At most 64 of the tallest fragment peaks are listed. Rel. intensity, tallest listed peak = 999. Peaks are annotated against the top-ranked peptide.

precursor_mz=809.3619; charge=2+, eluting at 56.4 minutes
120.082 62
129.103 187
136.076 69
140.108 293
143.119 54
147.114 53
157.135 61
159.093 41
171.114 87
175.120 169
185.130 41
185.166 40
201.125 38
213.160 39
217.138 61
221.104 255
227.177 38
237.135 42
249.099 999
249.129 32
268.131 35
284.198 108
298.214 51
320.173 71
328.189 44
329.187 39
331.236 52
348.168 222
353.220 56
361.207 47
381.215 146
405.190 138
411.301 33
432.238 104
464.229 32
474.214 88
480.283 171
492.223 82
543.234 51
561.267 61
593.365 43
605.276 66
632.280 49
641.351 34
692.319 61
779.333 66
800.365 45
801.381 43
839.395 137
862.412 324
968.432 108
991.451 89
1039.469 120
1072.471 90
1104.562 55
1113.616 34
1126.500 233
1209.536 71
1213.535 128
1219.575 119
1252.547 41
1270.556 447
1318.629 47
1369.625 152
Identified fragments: 175.12 y_1; 432.24 y_3; 692.32 y_5; 839.40 y_6; 968.43 y_7; 1039.47 y_8; 1126.50 y_9; 1213.54 y_10; 1270.56 y_11; 1369.63 y_12; 249.10 b_2; 348.17 b_3; 405.19 b_4; 492.22 b_5; 779.33 b_8; 1252.55 y_11-H2O; 474.21 b_5-H2O; 632.28 b_7-H2O; 221.10 a_2; 320.17 a_3; 464.23 a_5; 800.37 parent-H2O^2; 237.14 HV internal; 120.08 imm(F); 159.09 imm(W)
Candidate: (-17.03)-QHVGSSAEFMEAWR
Probability correct: 99%
Formula: C71H100N20O22S; Calculated mass: 1616.7042 Da; Error: +3.1 ppm; Intensity explained: 56%; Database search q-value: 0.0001; Residues the ladder does not order: Q1-H2, M10-E11, A12-W13

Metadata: This one is from Homo sapiens. Sample details: strain: U2OS; material: cells (histone gel bands from total extract). The protease here was trypsin. The mass spectrometer used was Q Exactive HF, with HCD as the fragmentation method.